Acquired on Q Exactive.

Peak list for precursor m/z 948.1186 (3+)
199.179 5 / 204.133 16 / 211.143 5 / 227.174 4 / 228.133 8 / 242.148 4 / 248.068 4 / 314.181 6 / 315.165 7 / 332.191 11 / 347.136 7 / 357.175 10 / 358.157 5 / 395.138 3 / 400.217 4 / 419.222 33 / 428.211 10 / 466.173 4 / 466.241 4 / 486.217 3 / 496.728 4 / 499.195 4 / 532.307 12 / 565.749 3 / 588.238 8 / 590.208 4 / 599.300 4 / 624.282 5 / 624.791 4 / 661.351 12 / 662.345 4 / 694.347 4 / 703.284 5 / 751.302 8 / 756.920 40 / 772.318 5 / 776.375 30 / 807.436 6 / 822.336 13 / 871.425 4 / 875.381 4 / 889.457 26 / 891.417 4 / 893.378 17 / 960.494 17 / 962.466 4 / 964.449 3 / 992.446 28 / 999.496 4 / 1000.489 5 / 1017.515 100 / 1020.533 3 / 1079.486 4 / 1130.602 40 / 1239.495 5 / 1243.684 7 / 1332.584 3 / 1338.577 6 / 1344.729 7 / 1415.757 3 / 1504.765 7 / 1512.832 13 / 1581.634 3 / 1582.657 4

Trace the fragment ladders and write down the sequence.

A neutral mass of 2841.334 Da follows from the precursor at m/z 948.1186 with charge 3+.

From a start of water plus a proton (19.018), the y ions read from the C-terminal end:
y2 204.133: +185.115 = possibly G + K (order not shown)
y3 332.191: +128.058 = Q
y4 419.222: +87.031 = S
y5 532.307: +113.085 = L/I
y6 661.351: +129.044 = E
y7 776.375: +115.024 = D
y8 889.457: +113.082 = L/I
y9 960.494: +71.037 = A
y10 1017.515: +57.021 = G
y11 1130.602: +113.087 = L/I
y12 1243.684: +113.082 = L/I
y13 1344.729: +101.045 = T
y14 1504.765: +160.036 = C(+57.02)
The last y ion falls 1337.58 short of MH+, which corresponds to a gap (residues unknown)

Reading from the N-terminal end, the b series starts at a proton (1.007):
b(n) 228.133: +227.126 = possibly A + R, or L/I + N, or Q + V (order not shown)
b(n) 357.175: +129.042 = E
b(n) 428.211: +71.036 = A
b(n) 588.238: +160.027 = C(+57.02)
b(n) 751.302: +163.064 = Y
b(n) 822.336: +71.034 = A
b(n) 893.378: +71.042 = A
b(n) 992.446: +99.068 = V
b(n) 1079.486: +87.040 = S
b(n) 1338.577: +259.091 = possibly C(+57.02) + V, or M + Q (order not shown)

Partial sequence: {227.126}EAC(+57.02)YAAVS{259.091}C(+57.02)TLLGALDELSQ{185.115}. Read L as L or I.

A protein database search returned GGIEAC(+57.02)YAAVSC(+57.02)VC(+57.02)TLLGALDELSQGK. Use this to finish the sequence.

GGI weighs 227.127, for the gap of 227.126.
C(+57.02)V weighs 259.099, for the gap of 259.091.
GK weighs 185.116, for the gap of 185.115.
Peptide mass: 2841.335 Da (calculated).

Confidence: confident, 99%
Identified fragments:
internal LL-CO: 199.179
y2: 204.133
internal LL: 227.174
b3: 228.133
internal AAV: 242.148
internal SC(+57.02): 248.068
y3-H2O: 314.181
y3-NH3: 315.165
y3: 332.191
internal VSC(+57.02): 347.136
b4: 357.175
internal LDE: 358.157
internal AC(+57.02)Y: 395.138
a5: 400.217
y4: 419.222
b5: 428.211
internal AC(+57.02)YA: 466.173
y5: 532.307
b6: 588.238
y6: 661.351
y6 M+1: 662.345
b7: 751.302
y7: 776.375
b8: 822.336
y8: 889.457
b9: 893.378
y9: 960.494
a10: 964.449
b10: 992.446
y10-H2O: 999.496
y10-NH3: 1000.489
y10: 1017.515
b11: 1079.486
y11: 1130.602
y12: 1243.684
b13: 1338.577
y13: 1344.729
y14: 1504.765
b15-H2O: 1581.634
b15-H2O M+1: 1582.657